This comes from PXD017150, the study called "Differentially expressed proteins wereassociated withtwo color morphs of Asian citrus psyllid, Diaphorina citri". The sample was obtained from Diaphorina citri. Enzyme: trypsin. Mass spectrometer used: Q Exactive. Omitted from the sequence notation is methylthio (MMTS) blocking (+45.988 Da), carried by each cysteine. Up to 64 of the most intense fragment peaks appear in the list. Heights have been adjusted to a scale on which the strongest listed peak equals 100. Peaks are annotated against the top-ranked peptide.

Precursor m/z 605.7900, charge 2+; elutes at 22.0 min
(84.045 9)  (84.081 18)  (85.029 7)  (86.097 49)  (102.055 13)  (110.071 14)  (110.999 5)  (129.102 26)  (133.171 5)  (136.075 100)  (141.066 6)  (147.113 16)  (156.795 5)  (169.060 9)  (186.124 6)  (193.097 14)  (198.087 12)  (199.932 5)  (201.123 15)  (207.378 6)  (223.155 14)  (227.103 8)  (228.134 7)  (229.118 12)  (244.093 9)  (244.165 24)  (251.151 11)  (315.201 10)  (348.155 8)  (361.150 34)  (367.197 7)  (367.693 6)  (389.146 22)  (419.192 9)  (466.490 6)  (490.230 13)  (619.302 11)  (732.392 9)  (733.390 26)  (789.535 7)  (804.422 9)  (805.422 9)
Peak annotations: imm(E-H2O) = 84.045 | imm(K-NH3) = 84.081 | a1+ = 102.055 | y1-H2O+ = 129.102 | imm(Y) = 136.075 | y1+ = 147.113 | b2-H2O+ = 169.060 | b3+ = 244.093 | y2+ = 244.165 | y3+ = 315.201 | internal PSY = 348.155 | y7++ = 367.197 | b4-H2O+ = 389.146 | internal YAPS = 419.192 | internal PSYAA = 490.230 | y6-NH3+ = 619.302 | y7+ = 733.390 | y8+ = 804.422 | y8+ 13C = 805.422
Ranked matches:
1. EGGYAPSYAAPK, 99%
Theoretical neutral mass: 1209.5666 Da; Precursor mass error: -1.0 ppm; Explained intensity: 57%; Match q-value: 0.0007; Taxon: Diaphorina citri; Measured neutral mass: 1209.565 Da; Stretches of unproven order: E1-G3, P6-A9